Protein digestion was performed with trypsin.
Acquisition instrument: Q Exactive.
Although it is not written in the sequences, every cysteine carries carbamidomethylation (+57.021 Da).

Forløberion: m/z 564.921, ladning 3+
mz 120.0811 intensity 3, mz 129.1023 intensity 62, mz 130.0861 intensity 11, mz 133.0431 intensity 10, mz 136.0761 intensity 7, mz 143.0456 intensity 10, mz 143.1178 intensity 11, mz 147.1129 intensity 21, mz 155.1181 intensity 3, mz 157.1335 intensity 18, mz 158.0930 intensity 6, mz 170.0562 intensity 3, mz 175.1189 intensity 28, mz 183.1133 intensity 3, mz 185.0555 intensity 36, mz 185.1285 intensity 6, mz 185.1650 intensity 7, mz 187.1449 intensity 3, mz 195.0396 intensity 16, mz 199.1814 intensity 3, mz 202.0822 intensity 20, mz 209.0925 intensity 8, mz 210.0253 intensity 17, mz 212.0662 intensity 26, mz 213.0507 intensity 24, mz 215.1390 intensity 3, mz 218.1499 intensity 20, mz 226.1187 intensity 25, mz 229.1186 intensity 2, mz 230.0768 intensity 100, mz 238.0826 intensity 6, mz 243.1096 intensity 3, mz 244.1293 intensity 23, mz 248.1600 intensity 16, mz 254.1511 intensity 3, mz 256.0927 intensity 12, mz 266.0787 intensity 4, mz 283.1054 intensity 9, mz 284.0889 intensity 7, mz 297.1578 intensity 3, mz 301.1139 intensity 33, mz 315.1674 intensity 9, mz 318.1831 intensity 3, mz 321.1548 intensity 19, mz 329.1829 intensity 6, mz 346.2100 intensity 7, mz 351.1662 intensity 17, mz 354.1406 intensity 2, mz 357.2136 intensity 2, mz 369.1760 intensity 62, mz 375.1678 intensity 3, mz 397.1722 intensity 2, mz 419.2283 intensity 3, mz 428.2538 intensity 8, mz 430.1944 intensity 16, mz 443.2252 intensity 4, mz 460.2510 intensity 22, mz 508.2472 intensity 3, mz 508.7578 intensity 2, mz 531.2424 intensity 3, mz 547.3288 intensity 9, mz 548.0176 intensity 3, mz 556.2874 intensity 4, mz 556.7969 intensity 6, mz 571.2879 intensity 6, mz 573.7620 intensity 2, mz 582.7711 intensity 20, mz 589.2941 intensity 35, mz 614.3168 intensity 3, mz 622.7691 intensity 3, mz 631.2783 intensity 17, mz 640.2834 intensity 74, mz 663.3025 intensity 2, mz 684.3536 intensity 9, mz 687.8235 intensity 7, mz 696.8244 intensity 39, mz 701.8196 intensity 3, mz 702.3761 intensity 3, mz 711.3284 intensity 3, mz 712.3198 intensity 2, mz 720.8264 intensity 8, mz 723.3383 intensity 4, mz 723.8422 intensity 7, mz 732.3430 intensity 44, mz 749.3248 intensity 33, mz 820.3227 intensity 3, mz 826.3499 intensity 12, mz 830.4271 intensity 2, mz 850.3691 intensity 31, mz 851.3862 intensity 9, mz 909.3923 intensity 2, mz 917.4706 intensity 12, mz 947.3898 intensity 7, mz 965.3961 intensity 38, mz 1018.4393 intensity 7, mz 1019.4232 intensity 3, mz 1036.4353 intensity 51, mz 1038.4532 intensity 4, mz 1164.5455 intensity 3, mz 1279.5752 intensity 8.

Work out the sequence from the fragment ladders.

The 3+ precursor at m/z 564.921 corresponds to a neutral mass of 1691.741 Da.

y ladder as read from the C-terminus, with water plus a proton (19.018) as the base:
y1 147.1129: +128.0951 = K
y2 218.1499: +71.0370 = A
y3 346.2100: +128.0601 = Q
y4 460.2510: +114.0410 = N
y5 589.2941: +129.0431 = E
y6 749.3248: +160.0307 = C(+57.02)
y7 850.3691: +101.0443 = T
y8 965.3961: +115.0270 = D
y9 1036.4353: +71.0392 = A
Subtracting the last y ion from MH+: 656.31 = an unresolved gap

b-ion series, N-terminus onward, starting at 1.007 (a proton):
b2 230.0768: +229.0695 = a gap, perhaps D + N
b3 301.1139: +71.0371 = A

Between the cleavages of b 301.1139 and y 1036.4353, by the precursor mass: 356.21 = an unresolved gap

Together the steps give [229.0695]A[356.21]ADTCENQAK, with each open stretch written as its mass.

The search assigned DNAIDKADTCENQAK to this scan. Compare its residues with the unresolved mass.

The gap of 229.0695 is DN, calculated 229.070.
The gap of 356.21 is IDK, calculated 356.206.
The whole peptide comes to 1691.742 Da, against 1691.741 measured.

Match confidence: 99%
Labelled peaks: y1-H2O (129.1023) | y1-NH3 (130.0861) | imm C(cam) (133.0431) | y1 (147.1129) | int. AI-CO (157.1335) | int. AI (185.1285) | a2 (202.0822) | b2-H2O (212.0662) | b2-NH3 (213.0507) | y2 (218.1499) | int. ID (229.1186) | b2 (230.0768) | int. NQ (243.1096) | int. DK (244.1293) | b3-H2O (283.1054) | b3-NH3 (284.0889) | b3 (301.1139) | int. DKA (315.1674) | y3-NH3 (329.1829) | y3 (346.2100) | int. IDK (357.2136) | y6 2+ (375.1678) | b4-NH3 (397.1722) | int. AIDK (428.2538) | int. DKAD (430.1944) | y4-NH3 (443.2252) | y4 (460.2510) | y5-H2O (571.2879) | y10-H2O 2+ (573.7620) | y10 2+ (582.7711) | y5 (589.2941) | y11-H2O 2+ (631.2783) | y11 2+ (640.2834) | y12-H2O 2+ (687.8235) | y12 2+ (696.8244) | b7-NH3 (711.3284) | y13-H2O 2+ (723.3383) | y13 2+ (732.3430) | y6 (749.3248) | b8-NH3 (826.3499) | y7 (850.3691) | y8-H2O (947.3898) | y8 (965.3961) | y9 (1036.4353)